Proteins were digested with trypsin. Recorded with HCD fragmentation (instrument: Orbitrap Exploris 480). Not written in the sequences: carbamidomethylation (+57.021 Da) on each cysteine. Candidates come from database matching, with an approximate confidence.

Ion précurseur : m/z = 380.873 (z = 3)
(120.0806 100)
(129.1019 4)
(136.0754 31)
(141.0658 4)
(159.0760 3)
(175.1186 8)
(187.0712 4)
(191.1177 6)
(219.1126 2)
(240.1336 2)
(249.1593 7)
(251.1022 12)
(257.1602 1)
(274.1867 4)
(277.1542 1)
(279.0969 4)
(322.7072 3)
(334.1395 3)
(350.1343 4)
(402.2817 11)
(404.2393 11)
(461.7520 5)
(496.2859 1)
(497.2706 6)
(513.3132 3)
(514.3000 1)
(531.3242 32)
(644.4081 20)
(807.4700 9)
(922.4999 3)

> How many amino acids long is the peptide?
9 residues long.

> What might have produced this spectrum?
FAN(+0.98)YIEKVR (99%)

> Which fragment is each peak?
120.0806 is imm F | 136.0754 is imm Y | 159.0760 is internal AN(+0.98)-CO | 175.1186 is y1 | 187.0712 is internal AN(+0.98) | 191.1177 is a2 | 219.1126 is b2 | 249.1593 is internal YI-CO | 251.1022 is internal N(+0.98)Y-CO | 257.1602 is y2-NH3 | 274.1867 is y2 | 277.1542 is internal YI | 279.0969 is internal N(+0.98)Y | 322.7072 is y5++ | 334.1395 is b3 | 350.1343 is internal AN(+0.98)Y | 402.2817 is y3 | 404.2393 is y6++ | 461.7520 is y7++ | 497.2706 is y8++ | 513.3132 is y4-H2O | 514.3000 is y4-NH3 | 531.3242 is y4 | 644.4081 is y5 | 807.4700 is y6 | 922.4999 is y7

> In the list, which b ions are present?
b2 and b3.